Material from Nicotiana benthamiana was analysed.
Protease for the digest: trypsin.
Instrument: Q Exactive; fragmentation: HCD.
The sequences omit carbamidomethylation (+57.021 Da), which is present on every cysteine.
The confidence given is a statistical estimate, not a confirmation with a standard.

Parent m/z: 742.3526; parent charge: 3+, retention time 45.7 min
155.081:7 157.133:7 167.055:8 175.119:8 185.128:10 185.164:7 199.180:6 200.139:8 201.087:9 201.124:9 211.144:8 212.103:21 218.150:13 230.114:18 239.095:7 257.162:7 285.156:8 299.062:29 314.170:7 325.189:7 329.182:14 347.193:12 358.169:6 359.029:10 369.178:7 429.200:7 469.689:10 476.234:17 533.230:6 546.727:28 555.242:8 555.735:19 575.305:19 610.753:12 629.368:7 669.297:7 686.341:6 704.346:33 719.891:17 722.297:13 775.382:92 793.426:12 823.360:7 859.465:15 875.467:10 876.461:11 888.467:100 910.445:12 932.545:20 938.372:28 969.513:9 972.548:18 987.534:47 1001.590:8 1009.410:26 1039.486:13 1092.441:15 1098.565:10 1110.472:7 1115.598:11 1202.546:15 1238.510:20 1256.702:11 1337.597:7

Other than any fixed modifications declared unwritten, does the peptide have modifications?
Yes, it is modified: oxidation on M3.

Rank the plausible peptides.
#1 LPM(+15.99)FGCTDATQVLAEVEEAK, firm, 98%

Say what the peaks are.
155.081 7 n/a
157.133 7 internal LA-CO
167.055 8 n/a
175.119 8 n/a
185.128 10 internal LA
185.164 7 n/a
199.180 6 n/a
200.139 8 y2-H2O
201.087 9 internal AE
201.124 9 y2-NH3
211.144 8 b2
212.103 21 internal TQ-H2O
218.150 13 y2
230.114 18 internal TQ
239.095 7 n/a
257.162 7 n/a
285.156 8 n/a
299.062 29 n/a
314.170 7 internal LAE
325.189 7 n/a
329.182 14 y3-H2O
347.193 12 y3
358.169 6 n/a
359.029 10 n/a
369.178 7 n/a
429.200 7 internal AEVE
469.689 10 n/a
476.234 17 y4
533.230 6 n/a
546.727 28 n/a
555.242 8 n/a
555.735 19 n/a
575.305 19 y5
610.753 12 n/a
629.368 7 n/a
669.297 7 n/a
686.341 6 y6-H2O
704.346 33 y6
719.891 17 n/a
722.297 13 b6
775.382 92 y7
793.426 12 n/a
823.360 7 b7
859.465 15 n/a
875.467 10 n/a
876.461 11 n/a
888.467 100 y8
910.445 12 n/a
932.545 20 n/a
938.372 28 b8
969.513 9 y9-H2O
972.548 18 n/a
987.534 47 y9
1001.590 8 n/a
1009.410 26 b9
1039.486 13 n/a
1092.441 15 b10-H2O
1098.565 10 y10-NH3
1110.472 7 b10
1115.598 11 y10
1202.546 15 n/a
1238.510 20 b11
1256.702 11 n/a
1337.597 7 b12

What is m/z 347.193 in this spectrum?
The ion y3 accounts for m/z 347.193: the last 3 residues (EAK), charge 1+.